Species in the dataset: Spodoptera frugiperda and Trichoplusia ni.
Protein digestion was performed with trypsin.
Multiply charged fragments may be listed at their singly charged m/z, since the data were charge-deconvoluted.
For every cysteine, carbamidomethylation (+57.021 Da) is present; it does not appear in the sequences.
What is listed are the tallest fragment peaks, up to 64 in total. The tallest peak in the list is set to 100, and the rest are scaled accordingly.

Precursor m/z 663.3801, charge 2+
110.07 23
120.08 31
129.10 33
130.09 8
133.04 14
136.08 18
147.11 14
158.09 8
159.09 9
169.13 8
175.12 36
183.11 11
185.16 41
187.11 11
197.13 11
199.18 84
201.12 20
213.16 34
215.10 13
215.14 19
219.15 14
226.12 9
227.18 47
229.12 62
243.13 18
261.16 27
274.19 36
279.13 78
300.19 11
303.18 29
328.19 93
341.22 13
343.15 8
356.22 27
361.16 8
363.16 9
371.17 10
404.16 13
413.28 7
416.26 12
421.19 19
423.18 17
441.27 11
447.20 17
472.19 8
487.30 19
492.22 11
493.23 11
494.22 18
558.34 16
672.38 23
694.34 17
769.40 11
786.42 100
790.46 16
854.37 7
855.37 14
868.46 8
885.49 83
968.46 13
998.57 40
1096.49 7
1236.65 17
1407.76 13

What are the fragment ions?
y1 = 175.12; y3 = 303.18; y4 = 416.26; y5 = 487.30; y6 = 558.34; y7 = 672.38; y8 = 786.42; y9 = 885.49; y10 = 998.57; b2 = 229.12; b3 = 328.19; b4 = 441.27; y1-NH3 = 158.09; y8-NH3 = 769.40; y9-NH3 = 868.46; a2 = 201.12; a3 = 300.19; a4 = 413.28; internal NNAA = 371.17

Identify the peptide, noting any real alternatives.
LDVLVNNAAIGAR
Reliability: secure

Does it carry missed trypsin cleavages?
There are none.